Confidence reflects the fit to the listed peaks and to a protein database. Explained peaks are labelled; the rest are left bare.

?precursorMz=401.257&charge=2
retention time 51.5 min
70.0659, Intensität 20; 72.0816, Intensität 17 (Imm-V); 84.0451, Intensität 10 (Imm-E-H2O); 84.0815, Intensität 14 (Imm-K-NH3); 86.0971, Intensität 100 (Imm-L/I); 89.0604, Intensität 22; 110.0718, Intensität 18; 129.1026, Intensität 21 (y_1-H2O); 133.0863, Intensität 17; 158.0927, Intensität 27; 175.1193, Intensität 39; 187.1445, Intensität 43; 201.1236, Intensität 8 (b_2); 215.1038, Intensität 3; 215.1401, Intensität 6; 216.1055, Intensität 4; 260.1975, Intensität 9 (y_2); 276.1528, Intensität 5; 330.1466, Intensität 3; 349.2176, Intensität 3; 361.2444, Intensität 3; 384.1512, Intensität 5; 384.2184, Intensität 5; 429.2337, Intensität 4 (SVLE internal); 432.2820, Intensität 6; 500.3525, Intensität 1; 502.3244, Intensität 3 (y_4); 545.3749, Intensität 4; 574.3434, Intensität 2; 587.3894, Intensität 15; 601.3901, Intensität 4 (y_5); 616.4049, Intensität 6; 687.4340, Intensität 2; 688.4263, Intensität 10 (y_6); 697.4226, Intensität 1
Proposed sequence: ISVLEIK 0.95
Explained intensity: 43%; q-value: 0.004; Observed mass: 800.499 Da; Order not fixed by the main ion series: L4-E5, I6-K7

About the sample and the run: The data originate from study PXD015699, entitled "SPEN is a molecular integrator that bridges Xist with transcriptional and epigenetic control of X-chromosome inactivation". Taxonomy: Mus musculus. Sample conditions: material: nuclear extract; extract: GFP-trap immunoprecipitate. Proteins were cut into peptides with trypsin. The measurements used Q Exactive HF-X as the mass spectrometer and HCD for fragmentation.